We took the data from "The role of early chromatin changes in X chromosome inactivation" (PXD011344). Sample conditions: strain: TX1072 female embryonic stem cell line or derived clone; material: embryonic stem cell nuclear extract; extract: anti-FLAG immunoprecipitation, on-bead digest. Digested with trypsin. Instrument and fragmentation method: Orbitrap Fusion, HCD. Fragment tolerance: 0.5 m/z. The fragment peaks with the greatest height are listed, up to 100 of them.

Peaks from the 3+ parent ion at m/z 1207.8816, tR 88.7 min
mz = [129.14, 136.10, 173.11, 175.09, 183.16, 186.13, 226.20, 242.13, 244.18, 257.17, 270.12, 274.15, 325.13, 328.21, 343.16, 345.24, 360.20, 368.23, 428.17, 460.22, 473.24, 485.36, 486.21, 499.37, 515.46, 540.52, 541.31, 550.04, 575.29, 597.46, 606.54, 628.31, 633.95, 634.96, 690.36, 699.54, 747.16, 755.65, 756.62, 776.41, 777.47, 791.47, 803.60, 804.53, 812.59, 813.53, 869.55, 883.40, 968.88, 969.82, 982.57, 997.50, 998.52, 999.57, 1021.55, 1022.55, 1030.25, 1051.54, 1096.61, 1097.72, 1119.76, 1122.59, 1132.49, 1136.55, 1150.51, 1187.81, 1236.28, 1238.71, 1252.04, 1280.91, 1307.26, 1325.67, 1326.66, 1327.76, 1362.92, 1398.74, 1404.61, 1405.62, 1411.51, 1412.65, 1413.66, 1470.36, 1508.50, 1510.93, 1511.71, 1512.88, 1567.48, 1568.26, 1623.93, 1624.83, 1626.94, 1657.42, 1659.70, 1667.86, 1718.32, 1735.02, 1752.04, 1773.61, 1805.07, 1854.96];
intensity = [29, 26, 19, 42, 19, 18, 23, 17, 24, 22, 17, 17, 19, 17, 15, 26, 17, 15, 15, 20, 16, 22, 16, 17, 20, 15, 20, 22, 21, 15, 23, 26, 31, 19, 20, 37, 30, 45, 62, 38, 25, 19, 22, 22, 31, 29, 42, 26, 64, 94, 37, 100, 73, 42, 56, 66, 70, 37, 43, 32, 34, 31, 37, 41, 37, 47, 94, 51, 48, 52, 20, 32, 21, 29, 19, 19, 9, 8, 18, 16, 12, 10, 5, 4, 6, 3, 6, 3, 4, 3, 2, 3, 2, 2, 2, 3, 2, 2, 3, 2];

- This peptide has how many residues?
  A total of 34 residues.

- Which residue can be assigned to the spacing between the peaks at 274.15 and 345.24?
  Gap 71.09: alanine (A), residue mass 71.04.

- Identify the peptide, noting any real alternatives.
  GGAVAADGRIEPGDMLLQVNDMNFENMSNDDAVR, probability 98%

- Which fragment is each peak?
  y3++	173.11
y1+	175.09
b3+	186.13
y2-NH3+ or a4+	257.17
y2+	274.15
y3-NH3+ or a5+	328.21
y3+	345.24
y4+	460.22
b11++	499.37
y5+	575.29
b14++	633.95
b15++	699.54
b9+ or b16++	755.65
y7+	776.41
y7+ isotope	777.47
b17-H2O++	803.60
b17++	812.59
b11+	997.50
b11+ isotope	998.52
y9+	1021.55
y10+	1150.51
y21++	1236.28
y12+	1411.51
y12+ isotope	1412.65
b16+	1510.93
b17+	1623.93
b17+ isotope	1624.83
b18-NH3+	1735.02
b18+	1752.04

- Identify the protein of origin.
  Segment polarity protein dishevelled homolog DVL-2 (Dvl2, Q60838), residues 302 to 335.